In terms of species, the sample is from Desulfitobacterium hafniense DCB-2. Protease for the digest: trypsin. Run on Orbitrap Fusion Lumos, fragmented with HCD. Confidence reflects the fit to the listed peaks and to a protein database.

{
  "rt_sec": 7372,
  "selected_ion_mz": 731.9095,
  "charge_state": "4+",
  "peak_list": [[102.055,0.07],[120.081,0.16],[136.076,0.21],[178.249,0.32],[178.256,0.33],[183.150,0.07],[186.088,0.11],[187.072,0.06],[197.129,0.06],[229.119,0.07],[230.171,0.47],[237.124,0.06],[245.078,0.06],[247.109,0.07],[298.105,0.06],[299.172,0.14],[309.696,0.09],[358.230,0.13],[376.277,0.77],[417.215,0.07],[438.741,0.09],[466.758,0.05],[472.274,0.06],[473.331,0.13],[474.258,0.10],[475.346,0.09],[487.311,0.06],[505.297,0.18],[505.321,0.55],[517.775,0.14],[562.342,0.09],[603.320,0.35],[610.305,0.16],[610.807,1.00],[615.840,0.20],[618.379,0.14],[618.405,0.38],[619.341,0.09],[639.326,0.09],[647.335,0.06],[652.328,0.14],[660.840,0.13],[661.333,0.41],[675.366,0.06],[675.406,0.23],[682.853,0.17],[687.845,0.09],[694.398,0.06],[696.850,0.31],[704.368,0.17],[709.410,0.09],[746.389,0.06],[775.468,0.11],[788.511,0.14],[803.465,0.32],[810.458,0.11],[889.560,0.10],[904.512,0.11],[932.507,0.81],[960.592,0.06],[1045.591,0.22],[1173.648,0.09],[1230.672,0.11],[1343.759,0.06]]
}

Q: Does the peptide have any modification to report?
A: Yes, namely a TMT 6/10/11-plex tag on the N-terminus and a TMT 6/10/11-plex tag on K22.

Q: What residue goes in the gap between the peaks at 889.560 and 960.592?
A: With a residue mass of 71.037, alanine (A) matches the gap of 71.032.

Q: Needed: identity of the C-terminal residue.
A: Lysine, K.

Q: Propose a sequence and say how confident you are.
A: [+229.1629]-QFLGQEIQGLYTLDEATGIIEK[+229.1629] (0.99)

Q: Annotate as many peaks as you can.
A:
immonium E: 102.055
immonium F: 120.081
immonium Y: 136.076
int GQ: 186.088
int LD: 229.119
tag ion: 230.171
int DE: 245.078
int LGQ: 299.172
b1: 358.230
y1: 376.277
y2-18: 487.311
b2: 505.297
y2: 505.321
b3: 618.379
y3: 618.405
b4: 675.406
a5: 775.468
y5: 788.511
b5: 803.465
y6: 889.560
a6: 904.512
b6: 932.507
y7: 960.592
b7: 1045.591
b8: 1173.648
b9: 1230.672
b10: 1343.759

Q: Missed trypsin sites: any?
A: No missed sites.